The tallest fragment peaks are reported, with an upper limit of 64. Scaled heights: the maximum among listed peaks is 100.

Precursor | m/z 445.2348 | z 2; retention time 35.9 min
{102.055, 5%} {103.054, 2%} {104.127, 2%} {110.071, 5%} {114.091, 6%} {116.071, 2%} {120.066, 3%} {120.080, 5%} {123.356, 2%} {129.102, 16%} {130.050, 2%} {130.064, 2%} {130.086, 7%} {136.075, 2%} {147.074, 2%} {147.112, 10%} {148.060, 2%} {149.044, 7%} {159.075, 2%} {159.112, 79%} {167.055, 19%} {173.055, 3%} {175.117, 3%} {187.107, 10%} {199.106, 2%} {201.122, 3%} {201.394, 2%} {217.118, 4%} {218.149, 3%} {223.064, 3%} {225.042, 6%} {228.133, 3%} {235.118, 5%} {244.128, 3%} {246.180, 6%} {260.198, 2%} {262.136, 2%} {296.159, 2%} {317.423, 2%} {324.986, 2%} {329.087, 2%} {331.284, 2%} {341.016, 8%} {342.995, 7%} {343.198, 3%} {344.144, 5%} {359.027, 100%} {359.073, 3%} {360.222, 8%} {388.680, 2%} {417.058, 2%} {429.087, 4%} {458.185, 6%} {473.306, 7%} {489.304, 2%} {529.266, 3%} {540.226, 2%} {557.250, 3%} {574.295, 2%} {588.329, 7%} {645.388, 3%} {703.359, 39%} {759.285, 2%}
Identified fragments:
147.112: y1+
246.180: y2+
360.222: y3+
473.306: y4+
588.329: y5+
703.359: y6+
187.107: b2+
129.102: y1-H2O+
130.086: y1-NH3+
343.198: y3-NH3+
159.112: a2+
344.144: int(DDI)
458.185: int(DDIN)
Proposed sequence: SVDDINVK [very strong]
Mods: none | Formula: C37H64N10O15 | Theoretical neutral mass: 888.4553 Da | Error: -0.2 ppm | Intensity explained: 43% | Precursor neutral mass: 888.455 Da | Order not shown by the fragments: S1-V2

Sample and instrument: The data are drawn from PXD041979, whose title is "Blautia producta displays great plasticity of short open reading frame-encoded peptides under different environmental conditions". Taxonomy: Blautia producta ATCC 27340 = DSM 2950. Experimental condition: strain: DSM 2950; genome: CP039126; material: cells; time: exponential phase; medium: YCFA; extract: low-molecular-weight fraction, basic depletion (ACN/TEAB). Proteins were cut into peptides with trypsin. Fragmentation type: HCD.